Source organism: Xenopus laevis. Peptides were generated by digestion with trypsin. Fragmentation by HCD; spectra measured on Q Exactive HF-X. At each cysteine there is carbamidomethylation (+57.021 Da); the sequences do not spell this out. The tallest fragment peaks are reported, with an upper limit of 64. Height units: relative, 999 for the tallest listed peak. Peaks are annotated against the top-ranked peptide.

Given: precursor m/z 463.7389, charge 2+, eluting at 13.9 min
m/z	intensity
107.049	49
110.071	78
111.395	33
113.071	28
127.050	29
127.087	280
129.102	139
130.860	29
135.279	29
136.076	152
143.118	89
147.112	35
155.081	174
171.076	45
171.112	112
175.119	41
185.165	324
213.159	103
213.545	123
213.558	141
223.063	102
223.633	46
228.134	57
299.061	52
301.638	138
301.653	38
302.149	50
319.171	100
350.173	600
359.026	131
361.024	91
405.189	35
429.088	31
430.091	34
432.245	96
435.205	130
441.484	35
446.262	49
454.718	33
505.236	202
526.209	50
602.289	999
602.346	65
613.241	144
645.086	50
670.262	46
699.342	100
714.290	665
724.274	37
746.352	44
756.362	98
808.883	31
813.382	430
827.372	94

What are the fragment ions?
y1	175.119
y3	319.171
y5	505.236
y6	602.289
y7	699.342
y7^2	350.173
y8	756.362
y9	813.382
b2	171.112
b3	228.134
a2	143.118
internal-GP-28	127.087
internal-GP	155.081

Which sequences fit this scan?
LGGPPGESGR (99%)

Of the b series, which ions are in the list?
b2 and b3.

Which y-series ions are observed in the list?
y1, y3, y5, y6, y7, y8 and y9.